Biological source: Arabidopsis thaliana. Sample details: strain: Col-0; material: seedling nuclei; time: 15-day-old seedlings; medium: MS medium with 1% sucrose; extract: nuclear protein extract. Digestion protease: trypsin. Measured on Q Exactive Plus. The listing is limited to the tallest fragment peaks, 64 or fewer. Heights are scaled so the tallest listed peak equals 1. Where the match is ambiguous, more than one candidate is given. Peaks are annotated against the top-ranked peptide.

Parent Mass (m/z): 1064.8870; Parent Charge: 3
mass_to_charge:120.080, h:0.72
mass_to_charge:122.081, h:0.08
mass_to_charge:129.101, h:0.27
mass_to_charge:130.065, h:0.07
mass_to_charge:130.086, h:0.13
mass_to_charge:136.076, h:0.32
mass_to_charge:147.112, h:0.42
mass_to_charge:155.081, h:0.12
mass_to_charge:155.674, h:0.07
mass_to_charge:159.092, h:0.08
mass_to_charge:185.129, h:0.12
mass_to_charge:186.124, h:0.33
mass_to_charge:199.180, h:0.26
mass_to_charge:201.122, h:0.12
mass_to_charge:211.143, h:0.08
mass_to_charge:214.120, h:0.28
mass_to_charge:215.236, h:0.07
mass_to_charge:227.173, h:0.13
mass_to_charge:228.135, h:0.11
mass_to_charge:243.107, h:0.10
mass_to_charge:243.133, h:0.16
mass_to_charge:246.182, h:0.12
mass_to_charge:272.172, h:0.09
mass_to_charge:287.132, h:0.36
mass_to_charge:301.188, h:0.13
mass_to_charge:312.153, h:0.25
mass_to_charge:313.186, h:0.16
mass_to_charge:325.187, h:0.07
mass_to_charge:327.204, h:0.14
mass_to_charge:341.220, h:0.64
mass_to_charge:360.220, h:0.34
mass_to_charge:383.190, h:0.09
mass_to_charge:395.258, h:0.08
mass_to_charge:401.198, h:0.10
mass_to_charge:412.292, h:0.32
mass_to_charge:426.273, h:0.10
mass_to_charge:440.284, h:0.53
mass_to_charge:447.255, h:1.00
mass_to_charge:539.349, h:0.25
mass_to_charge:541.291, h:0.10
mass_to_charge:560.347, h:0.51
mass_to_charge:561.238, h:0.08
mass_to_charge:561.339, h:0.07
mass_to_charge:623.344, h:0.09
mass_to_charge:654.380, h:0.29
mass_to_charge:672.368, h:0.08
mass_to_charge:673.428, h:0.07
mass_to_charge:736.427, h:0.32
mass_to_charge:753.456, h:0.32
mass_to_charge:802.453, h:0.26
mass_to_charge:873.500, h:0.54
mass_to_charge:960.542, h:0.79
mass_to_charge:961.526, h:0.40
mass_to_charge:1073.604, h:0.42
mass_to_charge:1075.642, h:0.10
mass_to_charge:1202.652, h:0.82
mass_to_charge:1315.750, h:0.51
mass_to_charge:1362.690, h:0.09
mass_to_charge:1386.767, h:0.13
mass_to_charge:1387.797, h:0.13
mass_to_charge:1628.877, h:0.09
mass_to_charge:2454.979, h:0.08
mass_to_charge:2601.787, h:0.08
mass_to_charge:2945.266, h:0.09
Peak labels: 147.112 [y1 +K], 246.182 [y2 +V], 360.220 [y3 +N], 447.255 [y4 +S], 560.347 [y5 +L], 673.428 [y6 +I], 802.453 [y7 +E], 873.500 [y8 +A], 960.542 [y9 +S], 1073.604 [y10 +L], 1202.652 [y11 +E], 1315.750 [y12 +I], 1386.767 [y13 +A], 1628.877 [y15 +NQ], 227.173 [b2 +IL], 341.220 [b3 +N], 440.284 [b4 +V], 539.349 [b5 +V], 654.380 [b6 +D], 753.456 [b7 +V], 129.101 [y1-H2O], 130.086 [y1-NH3], 736.427 [b7-NH3], 199.180 [a2], 412.292 [a4], 185.129 [internal AI], 186.124 [internal NV-CO], 201.122 [internal LS], 214.120 [internal NV], 228.135 [internal LN], 243.107 [internal NQ], 243.133 [internal IE], 313.186 [internal NVV], 120.080 [imm. F], 136.076 [imm. Y]
First choice: ILNVVDVSYGGENGFNQAIELSAEILSNVK [very strong]
Modifications: none | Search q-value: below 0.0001 | Observed mass: 3191.639 Da | Stretches of unproven order: S8-F15, N16-Q17